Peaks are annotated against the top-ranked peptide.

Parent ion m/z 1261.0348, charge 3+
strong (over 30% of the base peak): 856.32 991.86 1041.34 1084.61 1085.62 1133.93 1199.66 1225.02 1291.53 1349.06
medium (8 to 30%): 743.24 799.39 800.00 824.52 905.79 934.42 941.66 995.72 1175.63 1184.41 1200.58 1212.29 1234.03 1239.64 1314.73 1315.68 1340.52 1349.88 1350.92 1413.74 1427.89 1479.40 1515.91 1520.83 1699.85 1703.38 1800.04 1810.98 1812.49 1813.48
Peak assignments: 743.24 (b(9)^2) | 799.39 (b(10)^2) | 824.52 (y(5)) | 856.32 (b(11)^2) | 905.79 (b(12)^2) | 934.42 (b(13)^2) | 941.66 (b(6)) | 991.86 (b(14)^2) | 1041.34 (b(15)^2) | 1084.61 (y(7)) | 1085.62 (y(7) isotope) | 1133.93 (b(17)^2) | 1175.63 (b(18)-NH3^2 or b(18)-H2O^2) | 1184.41 (b(18)^2) | 1199.66 (y(8)) | 1200.58 (y(8) isotope) | 1234.03 (b(19)^2) | 1291.53 (b(20)^2) | 1314.73 (y(9)) | 1315.68 (y(9) isotope) | 1349.06 (b(21)^2) | 1413.74 (y(10)) | 1699.85 (y(13)) | 1703.38 (b(27)^2)
Interpretation: (tmt)-NIILEEGK(tmt)EILVGDVGQTVDDPYTTFVK(tmt) selected as M+1
Est. probability: 0.50
Other candidates: (tmt)-N(deam)IILEEGK(tmt)EILVGDVGQTVDDPYTTFVK(tmt) (0.20); (tmt)-NIILEEGK(tmt)EILVGDVGQ(deam)TVDDPYTTFVK(tmt) (0.10); anything else (0.20)
Precursor neutral mass: 3780.083 Da (M+1 peak)

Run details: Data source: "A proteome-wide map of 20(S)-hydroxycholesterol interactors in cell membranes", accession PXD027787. Source species: Mus musculus. A biotinylated, photoreactive chemoproteomics probe mimicking the osteogenic oxysterol 20(S)-hydroxycholesterol was used to map its protein interactors in membranes of living mouse fibroblasts. Probe pulldowns with competition by 20(S)-hydroxycholesterol and related sterols were quantified by TMT multiplexing or label-free analysis. Biotinylated probe pulldowns from NIH3T3 cell lysates; on-bead reduction, alkylation and trypsin digestion; C18 stage-tip desalting; TMT6/TMT10 labelling or label-free; Orbitrap Eclipse with real-time search and Q Exactive HF. Sample details: strain: NIH3T3; material: cell lysate; extract: biotinylated 20(S)-hydroxycholesterol probe pulldown; method: TMT6plex labelling, real-time search. Peptides were produced with trypsin as the protease. The fragments were produced by CID. Fragment tolerance: 0.5 m/z.